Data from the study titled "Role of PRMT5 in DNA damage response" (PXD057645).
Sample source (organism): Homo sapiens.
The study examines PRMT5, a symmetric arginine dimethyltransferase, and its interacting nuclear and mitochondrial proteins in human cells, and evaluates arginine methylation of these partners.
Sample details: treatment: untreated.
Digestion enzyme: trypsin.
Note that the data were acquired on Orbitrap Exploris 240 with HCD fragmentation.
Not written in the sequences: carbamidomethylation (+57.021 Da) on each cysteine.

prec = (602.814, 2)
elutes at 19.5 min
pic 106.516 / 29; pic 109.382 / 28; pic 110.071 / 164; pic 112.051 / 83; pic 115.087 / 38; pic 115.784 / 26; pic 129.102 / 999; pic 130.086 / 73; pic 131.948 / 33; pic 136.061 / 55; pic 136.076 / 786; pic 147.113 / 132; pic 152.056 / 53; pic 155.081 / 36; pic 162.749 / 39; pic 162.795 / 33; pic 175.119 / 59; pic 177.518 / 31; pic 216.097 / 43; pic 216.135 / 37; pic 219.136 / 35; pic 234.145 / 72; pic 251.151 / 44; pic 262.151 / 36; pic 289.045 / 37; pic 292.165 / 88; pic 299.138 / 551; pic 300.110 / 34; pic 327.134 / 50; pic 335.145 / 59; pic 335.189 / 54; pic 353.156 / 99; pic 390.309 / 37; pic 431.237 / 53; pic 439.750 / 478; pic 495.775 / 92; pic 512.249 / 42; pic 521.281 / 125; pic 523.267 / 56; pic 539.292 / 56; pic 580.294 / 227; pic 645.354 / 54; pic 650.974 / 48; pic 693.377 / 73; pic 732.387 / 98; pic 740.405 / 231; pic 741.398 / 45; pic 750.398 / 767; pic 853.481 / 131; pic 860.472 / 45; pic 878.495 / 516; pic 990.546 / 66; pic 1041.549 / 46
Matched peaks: y1 +K = 147.113 | y2 +S = 234.145 | y3 +T = 335.189 | y5 +TS = 523.267 | y6 +G = 580.294 | y7 +L = 693.377 | y8 +G = 750.398 | y9 +K = 878.495 | y9(2+) = 439.750 | y10 +Y = 1041.549 | y10(2+) = 521.281 | b2 +YY = 327.134 | b4 +KG = 512.249 | y1-18 = 129.102 | y1-17 = 130.086 | y2-18 = 216.135 | y8-18 = 732.387 | y9-17(2+) = 431.237 | a2 = 299.138 | int(YK) = 292.165 | Imm-Y = 136.076
ID: YYKGLGTSTSK
Match probability: 99%
Modified residues: none
Chemical formula: C54H85N13O18
Monoisotopic mass: 1203.6136 Da
Share of listed intensity explained: 74%
Cleavages seen: 9 of 10
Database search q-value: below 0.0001
Organism: Homo sapiens
Measured neutral mass: 1203.613 Da
Order not shown by the fragments: T7-S8